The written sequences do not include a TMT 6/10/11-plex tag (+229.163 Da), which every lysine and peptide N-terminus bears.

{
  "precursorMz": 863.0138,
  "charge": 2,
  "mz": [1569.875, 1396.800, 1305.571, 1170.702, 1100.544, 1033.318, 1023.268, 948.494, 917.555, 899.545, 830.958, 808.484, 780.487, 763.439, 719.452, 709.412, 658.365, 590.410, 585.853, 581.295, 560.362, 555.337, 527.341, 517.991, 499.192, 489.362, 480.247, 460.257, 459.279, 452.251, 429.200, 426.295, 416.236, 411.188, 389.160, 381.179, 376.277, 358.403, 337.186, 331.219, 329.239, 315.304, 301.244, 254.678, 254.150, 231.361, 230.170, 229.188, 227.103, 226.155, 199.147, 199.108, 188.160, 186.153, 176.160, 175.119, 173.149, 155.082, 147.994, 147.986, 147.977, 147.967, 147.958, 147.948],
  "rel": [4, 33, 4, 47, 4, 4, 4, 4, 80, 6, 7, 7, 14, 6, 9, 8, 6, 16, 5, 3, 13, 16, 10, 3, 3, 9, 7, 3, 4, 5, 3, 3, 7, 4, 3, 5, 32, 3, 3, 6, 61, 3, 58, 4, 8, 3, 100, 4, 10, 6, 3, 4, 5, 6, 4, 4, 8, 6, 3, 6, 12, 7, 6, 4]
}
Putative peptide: VPEPGVPTETIK [0.99]
Molecular formula: C73[13C]8H135N15[15N]2O23
Calculated monoisotopic mass: 1724.0126 Da
Mass error: +0.3 ppm
Explained intensity: 76%
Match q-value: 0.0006
From protein: Cyclin-dependent kinase 4 (CDK6, A0A8C0TA97)
Location: 112-123
Protein's organism: Canis lupus
Measured neutral mass: 1724.013 Da
Order not fixed by the main ion series: P4-G5, P7-T8
Interpreted peaks:
ion	m/z
int(PG)	155.082
int(PT)	199.108
int(PE)	227.103
intact tag	230.170
int(PGV)	254.150
a1	301.244
b1	329.239
y1	376.277
int(PEPG)	381.179
b2	426.295
int(PTET)	429.200
int(PGVPT)	452.251
y6 2+	459.279
int(PEPGV)	480.247
y2	489.362
a3	527.341
b3	555.337
int(PGVPTE)	581.295
y9 2+	585.853
y3	590.410
b5	709.412
y4	719.452
a6	780.487
b6	808.484
y6-H2O	899.545
y6	917.555
y9	1170.702
y11	1396.800

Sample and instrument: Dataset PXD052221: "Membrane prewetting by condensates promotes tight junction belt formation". The sample is from Canis lupus familiaris. Sample details: strain: MDCK-II. Proteins were proteolysed with trypsin. Measurements were performed with Orbitrap Fusion Lumos as the instrument.